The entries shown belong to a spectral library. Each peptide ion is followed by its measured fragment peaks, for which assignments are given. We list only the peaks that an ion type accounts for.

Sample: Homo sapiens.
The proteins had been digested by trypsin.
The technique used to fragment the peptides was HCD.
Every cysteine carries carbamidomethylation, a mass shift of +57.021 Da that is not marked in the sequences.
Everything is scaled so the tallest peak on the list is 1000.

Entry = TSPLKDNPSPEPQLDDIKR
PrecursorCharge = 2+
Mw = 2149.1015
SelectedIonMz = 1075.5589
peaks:
moz 175.119 abundance 372 id y1 / moz 183.150 abundance 74 id int. PL-CO / moz 211.144 abundance 92 id int. PL / moz 268.129 abundance 127 id b3-H2O / moz 303.212 abundance 53 id y2 /
moz 339.239 abundance 370 id int. PLK / moz 358.170 abundance 43 id int. KDN / moz 371.227 abundance 74 id a4 / moz 399.224 abundance 103 id b4 / moz 416.297 abundance 417 id y3 /
moz 454.268 abundance 174 id int. PLKD / moz 527.319 abundance 78 id b5 / moz 531.324 abundance 428 id y4 / moz 568.308 abundance 188 id int. PLKDN / moz 624.335 abundance 198 id b6-H2O /
moz 642.345 abundance 464 id b6 / moz 646.349 abundance 88 id y5 / moz 728.393 abundance 40 id a7 / moz 738.378 abundance 55 id b7-H2O / moz 739.365 abundance 67 id b7-NH3 /
moz 756.387 abundance 497 id b7 / moz 759.433 abundance 64 id y6 / moz 876.448 abundance 241 id y15 2+ / moz 940.478 abundance 128 id b9 / moz 967.528 abundance 41 id y8-NH3 /
moz 972.517 abundance 79 id y17-H2O 2+ / moz 973.005 abundance 186 id y17-NH3 2+ / moz 981.517 abundance 991 id y17 2+ / moz 984.545 abundance 725 id y8 / moz 1025.023 abundance 46 id y18 2+ /
moz 1066.553 abundance 393 id p-H2O 2+ / moz 1067.049 abundance 1000 id p-NH3 2+ / moz 1113.585 abundance 44 id y9 / moz 1166.570 abundance 287 id b11 / moz 1210.639 abundance 527 id y10 /
moz 1297.677 abundance 168 id y11 / moz 1376.711 abundance 46 id y12-H2O / moz 1377.716 abundance 53 id y12-H2O iso1 / moz 1394.727 abundance 956 id y12 / moz 1491.734 abundance 104 id y13-NH3 /
moz 1508.767 abundance 558 id y13 / moz 1606.760 abundance 62 id y14-NH3 / moz 1619.782 abundance 147 id b15 / moz 1623.798 abundance 382 id y14 / moz 1734.815 abundance 140 id b16
Confidence: 0.99